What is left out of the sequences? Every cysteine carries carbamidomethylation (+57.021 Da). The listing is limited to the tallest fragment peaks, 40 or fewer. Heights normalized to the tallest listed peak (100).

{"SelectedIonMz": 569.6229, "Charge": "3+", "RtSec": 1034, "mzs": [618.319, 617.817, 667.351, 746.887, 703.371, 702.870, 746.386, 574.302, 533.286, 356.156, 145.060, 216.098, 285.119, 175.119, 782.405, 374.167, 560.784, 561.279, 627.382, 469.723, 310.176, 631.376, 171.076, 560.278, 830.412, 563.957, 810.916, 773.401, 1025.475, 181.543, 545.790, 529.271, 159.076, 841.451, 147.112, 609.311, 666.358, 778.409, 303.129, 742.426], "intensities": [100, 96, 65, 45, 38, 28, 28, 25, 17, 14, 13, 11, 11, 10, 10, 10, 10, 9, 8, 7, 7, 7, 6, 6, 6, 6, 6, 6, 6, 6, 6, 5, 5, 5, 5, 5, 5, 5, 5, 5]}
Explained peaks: 175.119 y1 +R, 545.790 y10++, 574.302 y11++ +G, 617.817 y12++ +S, 667.351 y13++ +V, 702.870 y14++ +A, 746.386 y15++ +S, 145.060 b2 +SG, 216.098 b3 +A, 303.129 b4 +S, 374.167 b5 +A, 773.401 y6-NH3, 285.119 b4-H2O, 356.156 b5-H2O, 159.076 internal AS, 618.319 y12++ M+1, 703.371 y14++ M+1, 746.887 y15++ M+1
Proposed peptide: SGASAVSGGSGVSQRPFR
Estimated confidence: probable, 90%
Competing matches: none in contention
Modified residues: none
Elemental formula: C70H115N25O25
Share of listed intensity explained: 77%
Backbone bonds with an ion: 8 of 17
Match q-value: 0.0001
Taxon: Homo sapiens
Measured neutral mass: 1705.847 Da
Residues whose order the peaks leave open: S1-G2, G9-F17

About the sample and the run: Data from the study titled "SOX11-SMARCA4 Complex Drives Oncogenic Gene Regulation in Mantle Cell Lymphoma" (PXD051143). Source organism: Homo sapiens. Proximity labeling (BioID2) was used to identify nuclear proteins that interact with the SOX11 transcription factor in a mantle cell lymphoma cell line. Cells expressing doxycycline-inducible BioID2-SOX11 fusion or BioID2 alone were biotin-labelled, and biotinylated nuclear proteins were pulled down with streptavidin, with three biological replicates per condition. Experimental condition: strain: JVM2; material: nuclear protein extract; genotype: BioID2-SOX11 fusion; treatment: doxycycline 0.1 ug/mL and biotin 50 uM; time: 24 h; extract: streptavidin pull-down of biotinylated proteins. The peptides come from proteins digested with trypsin. Instrument: Orbitrap Fusion Lumos (fragmentation by HCD).